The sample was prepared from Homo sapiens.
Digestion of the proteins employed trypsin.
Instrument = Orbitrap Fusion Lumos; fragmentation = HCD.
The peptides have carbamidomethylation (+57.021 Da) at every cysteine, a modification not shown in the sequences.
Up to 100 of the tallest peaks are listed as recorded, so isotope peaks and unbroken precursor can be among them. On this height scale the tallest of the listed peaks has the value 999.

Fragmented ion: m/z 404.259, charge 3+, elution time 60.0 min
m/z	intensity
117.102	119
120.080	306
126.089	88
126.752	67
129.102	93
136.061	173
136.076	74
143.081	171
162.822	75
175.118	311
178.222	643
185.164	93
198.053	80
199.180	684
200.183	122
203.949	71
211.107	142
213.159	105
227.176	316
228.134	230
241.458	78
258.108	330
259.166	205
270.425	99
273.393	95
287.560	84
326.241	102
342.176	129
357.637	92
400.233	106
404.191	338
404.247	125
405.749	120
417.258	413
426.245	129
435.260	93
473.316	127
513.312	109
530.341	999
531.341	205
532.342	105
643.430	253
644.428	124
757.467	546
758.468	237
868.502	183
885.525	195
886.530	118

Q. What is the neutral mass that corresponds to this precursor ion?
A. (m/z − 1.00728) × 3 = 1209.755 Da.

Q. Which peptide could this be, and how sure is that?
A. {"LLVQNILK(gg)R": "99%"}

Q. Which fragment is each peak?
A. y3 at 530.341; a2 at 199.180; y5 at 757.467; y2 at 417.258; b2 at 227.176; y1 at 175.118; y4 at 643.430; y5 iso1 at 758.468; int VQ at 228.134; y3 iso1 at 531.341; y6 at 885.525; y6-NH3 at 868.502; int VQN at 342.176; y4 iso1 at 644.428; a2 iso1 at 200.183; y6 iso1 at 886.530; y3-NH3 at 513.312; y2-NH3 at 400.233; y3 iso2 at 532.342; int LV at 213.159; b3 at 326.241; int LV-CO at 185.164

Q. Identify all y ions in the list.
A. y1, y2, y3, y4, y5 and y6.

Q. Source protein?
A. Ephexin-1 (NGEF, Q8N5V2), residues 421 to 429.